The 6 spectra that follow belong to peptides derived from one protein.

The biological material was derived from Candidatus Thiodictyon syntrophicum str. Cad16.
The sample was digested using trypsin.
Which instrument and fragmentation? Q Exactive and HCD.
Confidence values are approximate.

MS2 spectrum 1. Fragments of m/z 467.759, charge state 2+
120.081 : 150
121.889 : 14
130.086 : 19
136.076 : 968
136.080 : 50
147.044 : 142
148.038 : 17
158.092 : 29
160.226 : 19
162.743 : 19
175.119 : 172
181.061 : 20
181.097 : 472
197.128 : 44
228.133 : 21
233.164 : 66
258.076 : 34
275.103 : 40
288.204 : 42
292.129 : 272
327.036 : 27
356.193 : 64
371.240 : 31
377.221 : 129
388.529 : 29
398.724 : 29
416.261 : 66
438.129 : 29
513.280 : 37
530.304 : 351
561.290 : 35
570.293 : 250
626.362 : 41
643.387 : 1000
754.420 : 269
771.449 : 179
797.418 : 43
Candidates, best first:
  YQLNQIR: 99%
What each peak is:
y1	175.12
y2	288.20
y3	416.26
y4	530.30
y5	643.39
y6	771.45
b2	292.13
y1-NH3	158.09
y4-NH3	513.28
y5-NH3	626.36
y6-NH3	754.42
b2-NH3	275.10
a3	377.22
int LN	228.13
int QLN	356.19
Imm-Y	136.08

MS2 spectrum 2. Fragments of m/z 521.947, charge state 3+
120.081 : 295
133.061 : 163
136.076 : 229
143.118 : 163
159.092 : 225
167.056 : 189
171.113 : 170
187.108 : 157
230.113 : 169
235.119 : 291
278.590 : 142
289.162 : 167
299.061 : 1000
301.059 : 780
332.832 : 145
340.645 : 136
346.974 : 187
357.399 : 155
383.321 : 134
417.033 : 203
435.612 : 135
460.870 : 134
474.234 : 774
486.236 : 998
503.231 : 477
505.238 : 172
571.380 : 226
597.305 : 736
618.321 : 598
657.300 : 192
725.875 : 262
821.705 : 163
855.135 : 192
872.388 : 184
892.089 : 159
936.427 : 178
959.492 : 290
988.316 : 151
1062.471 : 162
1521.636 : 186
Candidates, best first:
  LGSLPHNQVLSENR: 99%
What each peak is:
y2	289.16
y4	505.24
y5	618.32
y8	959.49
y10++	597.31
y13++	725.88
b2	171.11
a2	143.12

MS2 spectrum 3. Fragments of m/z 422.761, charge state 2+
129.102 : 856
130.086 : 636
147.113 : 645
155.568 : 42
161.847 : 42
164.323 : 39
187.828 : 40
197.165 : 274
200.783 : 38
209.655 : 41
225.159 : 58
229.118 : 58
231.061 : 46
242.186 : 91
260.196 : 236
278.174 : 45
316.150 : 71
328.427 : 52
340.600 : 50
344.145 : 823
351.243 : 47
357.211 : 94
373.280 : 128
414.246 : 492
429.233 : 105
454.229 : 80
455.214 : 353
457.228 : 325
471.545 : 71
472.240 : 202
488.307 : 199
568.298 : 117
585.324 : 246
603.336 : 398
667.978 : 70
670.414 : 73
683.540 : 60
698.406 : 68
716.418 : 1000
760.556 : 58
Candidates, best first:
  KLDDLIK: 99%
What each peak is:
y1	147.11
y2	260.20
y3	373.28
y4	488.31
y5	603.34
y6	716.42
b2	242.19
b3	357.21
b4	472.24
b5	585.32
b6	698.41
y1-H2O	129.10
y1-NH3	130.09
b2-NH3	225.16
b4-H2O	454.23
b4-NH3	455.21
b5-NH3	568.30
a6	670.41
p-NH3++	414.25
int LD	229.12
int DD	231.06
int LDD	344.15
int LDDL	457.23

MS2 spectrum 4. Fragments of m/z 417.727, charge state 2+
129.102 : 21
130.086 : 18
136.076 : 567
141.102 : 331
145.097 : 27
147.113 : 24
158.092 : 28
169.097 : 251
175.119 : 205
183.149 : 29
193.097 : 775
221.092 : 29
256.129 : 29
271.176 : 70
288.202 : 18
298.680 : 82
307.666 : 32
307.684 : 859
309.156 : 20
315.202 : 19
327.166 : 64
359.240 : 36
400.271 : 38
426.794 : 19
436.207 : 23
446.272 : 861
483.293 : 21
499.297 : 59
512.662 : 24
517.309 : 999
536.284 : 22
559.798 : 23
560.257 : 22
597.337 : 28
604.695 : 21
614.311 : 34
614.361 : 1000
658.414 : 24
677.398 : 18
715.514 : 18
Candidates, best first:
  GYPASAIR: 99%
What each peak is:
y1	175.12
y2	288.20
y3	359.24
y4	446.27
y5	517.31
y6	614.36
y6++	307.68
b2	221.09
y1-NH3	158.09
y2-NH3	271.18
y5-H2O	499.30
y6-NH3	597.34
y6-H2O++	298.68
a2	193.10
int PA-CO	141.10
int PA	169.10
int PAS	256.13
int PASA	327.17
Imm-Y	136.08

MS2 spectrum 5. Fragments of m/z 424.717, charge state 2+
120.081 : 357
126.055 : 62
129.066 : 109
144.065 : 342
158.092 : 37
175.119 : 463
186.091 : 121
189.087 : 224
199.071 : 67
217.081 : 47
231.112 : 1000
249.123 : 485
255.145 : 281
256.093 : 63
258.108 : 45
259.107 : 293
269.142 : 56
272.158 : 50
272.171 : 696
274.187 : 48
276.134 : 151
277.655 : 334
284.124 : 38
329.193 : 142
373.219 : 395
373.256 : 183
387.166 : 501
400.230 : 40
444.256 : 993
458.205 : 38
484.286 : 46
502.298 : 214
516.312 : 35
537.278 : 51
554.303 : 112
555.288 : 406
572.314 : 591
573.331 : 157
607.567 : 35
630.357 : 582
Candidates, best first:
  EFQATPR: 99%
What each peak is:
y1	175.12
y2	272.17
y3	373.22
y4	444.26
y5	572.31
y1-NH3	158.09
y2-NH3	255.15
y5-H2O	554.30
y5-NH3	555.29
y5-H2O++	277.66
b2-H2O	259.11
b3-H2O	387.17
b4-H2O	458.21
a2	249.12
int FQ	276.13
Imm-F	120.08

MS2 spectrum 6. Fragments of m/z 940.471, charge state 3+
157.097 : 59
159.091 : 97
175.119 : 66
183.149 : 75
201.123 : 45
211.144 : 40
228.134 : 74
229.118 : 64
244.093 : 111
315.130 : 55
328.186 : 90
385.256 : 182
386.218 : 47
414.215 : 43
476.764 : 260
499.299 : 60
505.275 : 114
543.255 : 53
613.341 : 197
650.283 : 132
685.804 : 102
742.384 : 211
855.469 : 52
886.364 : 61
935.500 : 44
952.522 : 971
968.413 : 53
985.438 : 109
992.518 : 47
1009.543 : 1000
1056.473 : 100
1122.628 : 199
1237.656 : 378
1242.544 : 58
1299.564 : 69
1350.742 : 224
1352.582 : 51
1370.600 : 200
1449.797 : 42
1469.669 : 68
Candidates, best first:
  GVAWEGGNDVAADGAVIDLGPLENNPLR: 99%
What each peak is:
y1	175.12
y3	385.26
y4	499.30
y5	613.34
y6	742.38
y7	855.47
y8	952.52
y8++	476.76
y9	1009.54
y9++	505.28
y10	1122.63
y11	1237.66
y12	1350.74
y13	1449.80
b2	157.10
b3	228.13
b4	414.22
b5	543.26
b9	886.36
b10	985.44
b11	1056.47
b13	1242.54
b14	1299.56
b15	1370.60
b16	1469.67
y8-NH3	935.50
y9-NH3	992.52
b10-NH3	968.41
b15-H2O	1352.58
a4	386.22
int PL-CO	183.15
int ID-CO	201.12
int PL	211.14
int ID	229.12
int EN	244.09
int AADG	315.13
int VID	328.19
Imm-W	159.09

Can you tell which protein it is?
OmpA-like domain-containing protein (THSYN_10440, A0A2K8U6X6).

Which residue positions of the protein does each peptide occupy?
YQLNQIR (88-94), KLDDLIK (101-107), EFQATPR (108-114), LGSLPHNQVLSENR (127-140), GYPASAIR (152-159), GVAWEGGNDVAADGAVIDLGPLENNPLR (163-190).

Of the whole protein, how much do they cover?
They cover 71 of 208 residues (34%).